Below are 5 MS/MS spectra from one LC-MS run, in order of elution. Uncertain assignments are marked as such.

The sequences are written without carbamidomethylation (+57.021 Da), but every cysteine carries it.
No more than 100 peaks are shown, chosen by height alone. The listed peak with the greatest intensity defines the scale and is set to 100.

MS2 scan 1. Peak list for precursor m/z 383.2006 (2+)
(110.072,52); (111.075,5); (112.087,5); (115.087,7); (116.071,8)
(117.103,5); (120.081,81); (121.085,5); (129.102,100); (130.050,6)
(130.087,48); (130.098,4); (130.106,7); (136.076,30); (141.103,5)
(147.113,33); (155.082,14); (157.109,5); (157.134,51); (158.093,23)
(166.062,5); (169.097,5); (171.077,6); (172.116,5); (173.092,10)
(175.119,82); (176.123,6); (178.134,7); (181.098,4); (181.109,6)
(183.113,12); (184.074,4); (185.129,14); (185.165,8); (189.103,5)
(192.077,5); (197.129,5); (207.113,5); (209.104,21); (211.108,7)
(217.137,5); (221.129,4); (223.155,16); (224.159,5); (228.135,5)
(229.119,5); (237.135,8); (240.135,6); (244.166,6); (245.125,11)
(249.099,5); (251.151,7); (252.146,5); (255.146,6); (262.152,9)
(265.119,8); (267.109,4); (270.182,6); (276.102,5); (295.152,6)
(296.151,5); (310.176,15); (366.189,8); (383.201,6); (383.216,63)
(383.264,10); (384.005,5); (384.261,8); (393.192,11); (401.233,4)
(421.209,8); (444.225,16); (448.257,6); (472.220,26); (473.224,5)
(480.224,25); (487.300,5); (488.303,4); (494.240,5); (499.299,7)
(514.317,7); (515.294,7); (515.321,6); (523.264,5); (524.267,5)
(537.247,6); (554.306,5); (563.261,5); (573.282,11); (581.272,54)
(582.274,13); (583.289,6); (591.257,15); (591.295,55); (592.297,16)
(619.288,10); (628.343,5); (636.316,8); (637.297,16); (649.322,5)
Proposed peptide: ALTSMSR
Reliability: 85%
Close rivals: none found
Modifications: none
Explained intensity: 24%
Species: Mus musculus
Stretches of unproven order: A1-L2
Assigned peaks:
175.119 y1
581.272 y5
157.134 a2
480.224 y4
158.093 y1-NH3
185.129 b2
582.274 y5 isotope
393.192 y3
245.125 y2-NH3
262.152 y2
383.201 precursor++
176.123 y1 isotope
112.087 imm R-NH3
157.109 y1-H2O
563.261 y5-H2O

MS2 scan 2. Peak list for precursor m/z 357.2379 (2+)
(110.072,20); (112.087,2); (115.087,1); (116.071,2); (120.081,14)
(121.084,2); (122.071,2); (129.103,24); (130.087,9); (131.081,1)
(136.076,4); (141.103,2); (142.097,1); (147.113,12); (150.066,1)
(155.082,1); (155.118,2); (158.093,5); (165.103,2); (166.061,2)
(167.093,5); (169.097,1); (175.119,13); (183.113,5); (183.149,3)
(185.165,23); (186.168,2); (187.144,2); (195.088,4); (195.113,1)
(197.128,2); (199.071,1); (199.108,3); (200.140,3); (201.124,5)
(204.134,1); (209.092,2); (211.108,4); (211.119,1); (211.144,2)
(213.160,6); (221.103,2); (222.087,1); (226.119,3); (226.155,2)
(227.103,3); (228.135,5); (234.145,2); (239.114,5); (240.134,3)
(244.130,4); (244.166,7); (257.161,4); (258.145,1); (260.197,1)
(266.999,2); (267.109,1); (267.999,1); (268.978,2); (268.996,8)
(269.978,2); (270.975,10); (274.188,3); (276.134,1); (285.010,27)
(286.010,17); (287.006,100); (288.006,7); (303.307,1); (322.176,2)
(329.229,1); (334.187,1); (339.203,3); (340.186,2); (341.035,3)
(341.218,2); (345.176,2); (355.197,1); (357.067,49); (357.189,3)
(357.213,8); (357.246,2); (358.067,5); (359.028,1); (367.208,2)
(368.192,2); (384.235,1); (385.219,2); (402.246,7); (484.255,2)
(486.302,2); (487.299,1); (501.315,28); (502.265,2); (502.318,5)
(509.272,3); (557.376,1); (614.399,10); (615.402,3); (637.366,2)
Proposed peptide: VLVGGLR
Reliability: 55%
Close rivals: none found
Assigned peaks:
501.315 y5
185.165 a2
175.119 y1
614.399 y6
402.246 y4
213.160 b2
158.093 y1-NH3
502.318 y5 isotope
615.402 y6 isotope
112.087 imm R-NH3
186.168 a2 isotope
385.219 y4-NH3
384.235 y4-H2O

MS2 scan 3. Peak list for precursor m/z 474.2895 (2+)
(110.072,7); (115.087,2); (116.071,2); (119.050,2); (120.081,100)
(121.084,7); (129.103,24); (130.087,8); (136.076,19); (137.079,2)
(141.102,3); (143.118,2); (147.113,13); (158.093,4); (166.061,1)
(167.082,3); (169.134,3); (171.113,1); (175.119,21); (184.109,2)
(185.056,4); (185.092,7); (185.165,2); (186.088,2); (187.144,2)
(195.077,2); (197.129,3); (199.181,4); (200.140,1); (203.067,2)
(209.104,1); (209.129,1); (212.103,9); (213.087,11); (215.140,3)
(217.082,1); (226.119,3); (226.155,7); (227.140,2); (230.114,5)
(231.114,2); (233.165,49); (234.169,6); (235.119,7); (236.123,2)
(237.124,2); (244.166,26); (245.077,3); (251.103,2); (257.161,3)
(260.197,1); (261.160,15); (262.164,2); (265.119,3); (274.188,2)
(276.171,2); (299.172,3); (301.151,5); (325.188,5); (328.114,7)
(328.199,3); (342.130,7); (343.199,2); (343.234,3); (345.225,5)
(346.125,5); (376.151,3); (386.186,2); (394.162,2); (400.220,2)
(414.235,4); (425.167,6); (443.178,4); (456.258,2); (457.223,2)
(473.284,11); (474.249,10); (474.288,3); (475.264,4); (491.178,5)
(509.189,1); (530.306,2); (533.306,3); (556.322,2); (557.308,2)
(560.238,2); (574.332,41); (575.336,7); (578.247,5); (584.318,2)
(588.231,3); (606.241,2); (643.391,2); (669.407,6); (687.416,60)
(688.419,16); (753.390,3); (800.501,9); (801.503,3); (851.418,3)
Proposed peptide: unassigned

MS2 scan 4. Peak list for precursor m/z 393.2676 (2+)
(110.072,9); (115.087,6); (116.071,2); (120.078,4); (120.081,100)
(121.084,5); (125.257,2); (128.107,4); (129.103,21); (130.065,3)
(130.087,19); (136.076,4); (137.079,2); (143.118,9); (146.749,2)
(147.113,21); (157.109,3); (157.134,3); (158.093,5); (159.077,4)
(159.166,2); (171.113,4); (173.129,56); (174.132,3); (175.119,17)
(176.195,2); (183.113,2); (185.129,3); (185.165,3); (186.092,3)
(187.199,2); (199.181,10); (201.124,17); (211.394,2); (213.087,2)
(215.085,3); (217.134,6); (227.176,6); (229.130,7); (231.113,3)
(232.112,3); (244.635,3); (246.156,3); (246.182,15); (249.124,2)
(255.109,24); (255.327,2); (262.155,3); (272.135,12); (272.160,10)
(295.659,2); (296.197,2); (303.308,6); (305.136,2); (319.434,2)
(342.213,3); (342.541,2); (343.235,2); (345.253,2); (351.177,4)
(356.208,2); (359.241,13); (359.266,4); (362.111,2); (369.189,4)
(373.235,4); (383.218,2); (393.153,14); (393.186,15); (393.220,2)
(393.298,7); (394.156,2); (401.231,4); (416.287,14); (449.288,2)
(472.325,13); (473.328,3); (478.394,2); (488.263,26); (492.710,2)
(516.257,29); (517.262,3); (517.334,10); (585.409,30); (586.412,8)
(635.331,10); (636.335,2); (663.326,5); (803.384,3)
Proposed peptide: SLLLLAR
Reliability: 90%
Close rivals: none found
Modifications: none
Explained intensity: 26%
Stretches of unproven order: S1-L2
Assigned peaks:
173.129 a2
585.409 y5
201.124 b2
175.119 y1
472.325 y4
359.241 y3
586.412 y5 isotope
229.130 y2-NH3
158.093 y1-NH3
246.156 y2
157.109 y1-H2O
473.328 y4 isotope
342.213 y3-NH3
174.132 a2 isotope
296.197 b3-H2O
183.113 b2-H2O

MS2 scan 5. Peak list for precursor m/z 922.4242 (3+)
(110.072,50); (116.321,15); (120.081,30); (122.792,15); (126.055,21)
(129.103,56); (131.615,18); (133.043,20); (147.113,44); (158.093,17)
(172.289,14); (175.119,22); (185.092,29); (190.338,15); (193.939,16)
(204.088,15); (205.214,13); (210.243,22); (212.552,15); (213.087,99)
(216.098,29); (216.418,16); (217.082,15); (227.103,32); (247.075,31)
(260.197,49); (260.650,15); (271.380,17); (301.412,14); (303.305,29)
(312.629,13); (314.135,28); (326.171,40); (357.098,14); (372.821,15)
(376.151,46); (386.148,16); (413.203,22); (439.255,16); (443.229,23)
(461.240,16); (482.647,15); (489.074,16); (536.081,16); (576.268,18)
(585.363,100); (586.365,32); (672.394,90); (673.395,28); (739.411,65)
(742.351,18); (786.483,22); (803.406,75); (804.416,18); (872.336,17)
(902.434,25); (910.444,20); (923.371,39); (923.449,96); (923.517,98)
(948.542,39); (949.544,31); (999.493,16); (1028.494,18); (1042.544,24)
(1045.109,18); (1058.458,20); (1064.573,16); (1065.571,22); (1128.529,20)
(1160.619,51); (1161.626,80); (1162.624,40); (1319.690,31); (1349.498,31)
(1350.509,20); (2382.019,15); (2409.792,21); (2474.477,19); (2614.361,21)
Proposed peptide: MDETGMVHCDTAVGTPDYISPEVLK
Reliability: 90%
Close rivals: none found
Modifications: only the fixed ones
Explained intensity: 34%
Species: Mus musculus
Stretches of unproven order: M1-D2, E3-T15, P16-D17, Y18-I19, P21-V23
Assigned peaks:
585.363 y5
672.394 y6
129.103 y1-H2O
1160.619 y10
110.072 imm H
260.197 y2
376.151 internal PDY
147.113 y1
326.171 internal PEV
948.542 y8
586.365 y5 isotope
247.075 b2
949.544 y8 isotope
314.135 internal TPD
673.395 y6 isotope
413.203 internal SPEV
133.043 imm C(cam)
576.268 internal PDYIS
461.240 internal YISP
439.255 internal PEVL

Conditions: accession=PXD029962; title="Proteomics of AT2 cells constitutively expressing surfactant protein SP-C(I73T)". Derived from Mus musculus. Recorded for this sample: strain: C57BL/6J; material: isolated lung alveolar type 2 cells; genotype: Sftpc I73T knock-in (I73T/CreERT). The digestion used trypsin. Data were collected with HCD fragmentation on Q Exactive HF.